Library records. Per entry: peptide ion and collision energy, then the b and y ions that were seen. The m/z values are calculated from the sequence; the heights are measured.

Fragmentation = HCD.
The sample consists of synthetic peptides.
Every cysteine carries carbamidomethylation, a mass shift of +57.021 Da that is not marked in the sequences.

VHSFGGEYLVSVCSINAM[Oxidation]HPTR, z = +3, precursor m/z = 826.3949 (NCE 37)
175.119  52 "y_1"
237.135  100 "b_2"
276.167  10 "y_2"
324.167  16 "b_3"
373.219  61 "y_3"
439.196  10 "b_8²⁺"
510.278  17 "y_4"
714.321  48 "b_7"
728.351  11 "y_6"
842.394  39 "y_7"
877.384  80 "b_8"
990.468  60 "b_9"
1042.510  31 "y_9"
1089.536  26 "b_10"
1202.541  33 "y_10"
1388.641  28 "y_12"

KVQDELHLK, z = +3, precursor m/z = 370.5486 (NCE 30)
147.113  57 "y_1"
199.132  42 "y_3²⁺"
228.171  8 "b_2"
255.674  34 "y_4²⁺"
260.197  75 "y_2"
320.195  7 "y_5²⁺"
356.229  18 "b_3"
377.708  5 "y_6²⁺"
397.256  100 "y_3"
471.256  36 "b_4"
491.272  13 "y_8²⁺"
510.340  36 "y_4"
600.299  16 "b_5"
639.382  25 "y_5"
713.383  18 "b_6"
754.409  56 "y_6"
882.468  19 "y_7"

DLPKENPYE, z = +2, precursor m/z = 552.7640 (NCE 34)
148.060  100 "y_1"
229.118  25 "b_2"
311.124  10 "y_2"
326.171  2 "b_3"
349.179  2 "b_6²⁺"
397.706  1 "b_7²⁺"
408.177  16 "y_3"
438.709  26 "y_7²⁺"
522.219  4 "y_4"
583.309  10 "b_5"
697.352  52 "b_6"
779.357  4 "y_6"
794.404  1 "b_7"
876.410  32 "y_7"
957.468  2 "b_8"

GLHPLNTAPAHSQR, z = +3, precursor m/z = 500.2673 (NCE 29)
171.113  2 "b_2"
175.119  3 "y_1"
264.138  16 "y_4²⁺"
299.656  3 "y_5²⁺"
303.178  2 "y_2"
308.172  54 "b_3"
316.679  2 "b_6²⁺"
348.183  67 "y_6²⁺"
367.203  12 "b_7²⁺"
383.701  4 "y_7²⁺"
390.210  13 "y_3"
402.722  4 "b_8²⁺"
405.224  1 "b_4"
434.225  1 "y_8²⁺"
451.248  1 "b_9²⁺"
491.247  12 "y_9²⁺"
518.309  3 "b_5"
527.268  19 "y_4"
547.789  6 "y_10²⁺"
555.296  1 "b_11²⁺"
596.315  82 "y_11²⁺"
598.306  13 "y_5"
598.812  1 "b_12²⁺"
632.352  10 "b_6"
664.845  4 "y_12²⁺"
695.358  100 "y_6"
733.399  20 "b_7"
766.395  6 "y_7"
804.436  12 "b_8"
867.443  4 "y_8"
972.526  2 "b_10"
981.486  6 "y_9"
1094.570  1 "y_10"

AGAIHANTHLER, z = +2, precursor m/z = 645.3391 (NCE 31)
129.066  4 "b_2"
175.119  20 "y_1"
200.103  28 "b_3"
304.162  7 "y_2"
313.187  4 "b_4"
417.246  7 "y_3"
420.720  3 "y_7²⁺"
450.246  25 "b_5"
489.249  100 "y_8²⁺"
493.762  1 "b_10²⁺"
521.283  11 "b_6"
545.791  15 "y_9²⁺"
554.305  11 "y_4"
558.283  1 "b_11²⁺"
581.310  7 "y_10²⁺"
609.821  8 "y_11²⁺"
635.326  4 "b_7"
655.352  12 "y_5"
736.374  3 "b_8"
769.395  44 "y_6"
840.432  95 "y_7"
873.433  3 "b_9"
977.491  78 "y_8"
986.517  2 "b_10"
1090.575  4 "y_9"
1115.559  5 "b_11"

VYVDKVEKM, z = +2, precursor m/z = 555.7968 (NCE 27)
150.058  10 "y_1"
263.139  60 "b_2"
278.153  11 "y_2"
362.207  5 "b_3"
375.197  1 "y_6²⁺"
407.196  6 "y_3"
424.731  15 "y_7²⁺"
477.234  4 "b_4"
481.271  6 "b_8²⁺"
506.263  47 "y_8²⁺"
506.264  47 "y_4"
605.329  4 "b_5"
634.359  11 "y_5"
704.398  8 "b_6"
749.386  36 "y_6"
833.440  13 "b_7"
848.455  100 "y_7"
961.535  5 "b_8"
1011.518  23 "y_8"

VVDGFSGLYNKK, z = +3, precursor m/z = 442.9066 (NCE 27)
147.113  28 "y_1"
199.144  20 "b_2"
405.229  16 "y_7²⁺"
478.764  19 "y_8²⁺"
507.274  31 "y_9²⁺"
552.314  13 "y_4"
564.788  100 "y_10²⁺"
614.322  54 "y_11²⁺"
665.398  6 "y_5"
722.420  27 "y_6"
809.452  45 "y_7"

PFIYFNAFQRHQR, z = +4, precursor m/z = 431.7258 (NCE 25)
175.119  6 "y_1"
245.128  29 "b_2"
291.160  3 "y_6³⁺"
298.672  2 "y_4²⁺"
303.178  2 "y_2"
314.839  6 "y_7³⁺"
352.853  1 "y_8³⁺"
358.213  40 "b_3"
362.702  35 "y_5²⁺"
401.876  1 "y_9³⁺"
436.236  76 "y_6²⁺"
440.236  2 "y_3"
471.754  93 "y_7²⁺"
521.276  43 "b_4"
528.776  100 "y_8²⁺"
602.310  19 "y_9²⁺"
668.344  12 "b_5"
683.842  20 "y_10²⁺"
782.387  6 "b_6"
853.424  1 "b_7"